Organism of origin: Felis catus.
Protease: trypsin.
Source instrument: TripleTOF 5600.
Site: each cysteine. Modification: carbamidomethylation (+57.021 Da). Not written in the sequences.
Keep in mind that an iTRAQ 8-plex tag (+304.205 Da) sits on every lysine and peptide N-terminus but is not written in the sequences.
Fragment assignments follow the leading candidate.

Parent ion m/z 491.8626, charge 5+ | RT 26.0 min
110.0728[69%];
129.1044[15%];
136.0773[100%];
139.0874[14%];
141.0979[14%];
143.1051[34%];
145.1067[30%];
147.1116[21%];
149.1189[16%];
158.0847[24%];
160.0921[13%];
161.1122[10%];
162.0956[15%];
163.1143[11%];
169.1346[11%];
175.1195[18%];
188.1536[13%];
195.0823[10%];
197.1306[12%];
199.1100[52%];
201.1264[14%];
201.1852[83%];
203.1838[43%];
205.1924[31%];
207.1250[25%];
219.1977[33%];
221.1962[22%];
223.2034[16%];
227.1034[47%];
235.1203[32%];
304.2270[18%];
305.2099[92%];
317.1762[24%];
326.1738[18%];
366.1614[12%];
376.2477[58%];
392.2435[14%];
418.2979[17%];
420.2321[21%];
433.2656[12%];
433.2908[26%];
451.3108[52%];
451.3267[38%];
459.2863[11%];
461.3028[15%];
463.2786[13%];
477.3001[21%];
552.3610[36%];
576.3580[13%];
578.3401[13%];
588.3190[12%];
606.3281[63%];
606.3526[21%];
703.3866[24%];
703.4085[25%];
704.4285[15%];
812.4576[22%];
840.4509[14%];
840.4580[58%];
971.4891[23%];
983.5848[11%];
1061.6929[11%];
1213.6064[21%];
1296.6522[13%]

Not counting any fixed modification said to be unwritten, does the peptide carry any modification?
No.

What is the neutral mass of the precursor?
Take the m/z, subtract 1.00728, multiply what remains by 5, and you get 2454.277 Da.

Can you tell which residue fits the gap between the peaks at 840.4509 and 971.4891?
A difference of 131.0382 is observed; it matches methionine (M), residue mass 131.0405.

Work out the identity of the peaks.
451.3108 y1
552.3610 y2
376.2477 b1
477.3001 b2
606.3281 b3
703.3866 b4
840.4509 b5
971.4891 b6
1213.6064 b8
459.2863 b2-18
588.3190 b3-18
1296.6522 b9-18
578.3401 a3
366.1614 TYT internal
110.0728 Imm-H
136.0773 Imm-Y
305.2099 intact tag

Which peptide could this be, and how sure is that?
{"ATEPHMLETYTPEVTK": "very strong"}